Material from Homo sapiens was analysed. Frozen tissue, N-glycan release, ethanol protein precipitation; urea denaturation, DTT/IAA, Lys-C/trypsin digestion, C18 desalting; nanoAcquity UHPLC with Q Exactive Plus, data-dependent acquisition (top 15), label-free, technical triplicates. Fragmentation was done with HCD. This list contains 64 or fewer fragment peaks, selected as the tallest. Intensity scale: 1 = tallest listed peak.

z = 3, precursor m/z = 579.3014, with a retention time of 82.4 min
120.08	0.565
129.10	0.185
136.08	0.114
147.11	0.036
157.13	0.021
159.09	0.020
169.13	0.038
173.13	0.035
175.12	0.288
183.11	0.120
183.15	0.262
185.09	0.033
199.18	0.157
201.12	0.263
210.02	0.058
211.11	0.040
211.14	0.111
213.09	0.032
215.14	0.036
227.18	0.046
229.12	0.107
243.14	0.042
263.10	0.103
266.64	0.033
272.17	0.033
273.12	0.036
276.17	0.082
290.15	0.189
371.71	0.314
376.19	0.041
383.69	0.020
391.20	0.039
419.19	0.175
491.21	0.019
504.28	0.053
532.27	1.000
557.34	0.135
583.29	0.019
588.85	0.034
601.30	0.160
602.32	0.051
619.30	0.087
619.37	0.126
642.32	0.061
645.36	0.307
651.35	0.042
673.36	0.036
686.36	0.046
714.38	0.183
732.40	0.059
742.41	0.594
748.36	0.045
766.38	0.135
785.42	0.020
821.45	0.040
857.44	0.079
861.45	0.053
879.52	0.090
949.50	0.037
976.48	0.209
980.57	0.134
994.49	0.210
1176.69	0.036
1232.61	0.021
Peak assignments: F immonium at 120.08; y_1+ at 175.12; PI-CO internal at 183.15; DP-CO internal at 185.09; II-CO internal at 199.18; a_2+ at 201.12; b_2-H2O+ at 211.11; PI internal at 211.14; DP internal at 213.09; IE-CO internal at 215.14; II internal at 227.18; b_2+ at 229.12; IE internal at 243.14; FD internal at 263.10; y_4++ at 266.64; y_2-NH3+ at 273.12; FK internal at 276.17; y_2+ at 290.15; y_6++ at 371.71; b_3+ at 376.19; FKD internal at 391.20; y_3+ at 419.19; DLFD internal at 491.21; b_4+ at 504.28; y_4+ at 532.27; b_5-H2O+ at 601.30; y_5+ at 645.36; b_6-H2O+ at 714.38; y_6+ at 742.41; y_7+ at 857.44; b_7-H2O+ at 861.45; b_8-H2O+ at 976.48; b_8+ at 994.49; y_10+ at 1232.61
First choice: EVFKDLFDPIIEDR
ID confidence: confident
Theoretical neutral mass: 1734.8829 Da
Intensity explained: 75%
Bond coverage: 10 of 13
Protein's organism: Homo sapiens
Measured neutral mass: 1734.882 Da